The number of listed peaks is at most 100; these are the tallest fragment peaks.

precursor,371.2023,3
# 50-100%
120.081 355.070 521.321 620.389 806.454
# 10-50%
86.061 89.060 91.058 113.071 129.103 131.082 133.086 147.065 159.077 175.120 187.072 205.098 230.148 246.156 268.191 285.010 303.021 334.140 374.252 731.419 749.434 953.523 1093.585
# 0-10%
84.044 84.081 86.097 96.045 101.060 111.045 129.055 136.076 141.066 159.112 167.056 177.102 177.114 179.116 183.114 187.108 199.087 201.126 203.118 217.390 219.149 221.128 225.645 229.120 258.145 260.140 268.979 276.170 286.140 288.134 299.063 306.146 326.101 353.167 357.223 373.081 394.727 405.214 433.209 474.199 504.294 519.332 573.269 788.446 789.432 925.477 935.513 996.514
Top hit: GTFGEVFKAR [99%]
Explained intensity: 59% | Backbone bonds with an ion: 8 of 9 | From protein: Cyclin-dependent kinase 9 (CDK9, P50750) | Position in protein: 28-37 | Organism: Homo sapiens | Precursor neutral mass: 1110.585 Da
Interpreted peaks:
y1 175.120
y2 246.156
y3 374.252
y4 521.321
y5 620.389
y6 749.434
y7 806.454
y8 953.523
b2 159.077
b3 306.146
y3-NH3 357.223
y3-NH3^2 179.116
y4-NH3 504.294
y6-H2O 731.419
y7-H2O 788.446
y7-NH3 789.432
y7-H2O^2 394.727
y8-H2O 935.513
b2-H2O 141.066
b3-H2O 288.134
b5-H2O 474.199
b6-H2O 573.269
a2 131.082
int. FG-CO 177.102
int. GE 187.072
int. FG 205.098
int. EV 229.120
int. FK 276.170
int. GEV 286.140
int. FGE 334.140
int. FGEV 433.209
immonium E-H2O 84.044
immonium K-NH3 84.081
immonium F 120.081

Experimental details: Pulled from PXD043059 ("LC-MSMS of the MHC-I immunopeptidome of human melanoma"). Sample source (organism): Homo sapiens. Sample details: extract: MHC class I immunoprecipitated peptides. Note that the peptides were measured with no protease digestion. Acquired on orbitrap.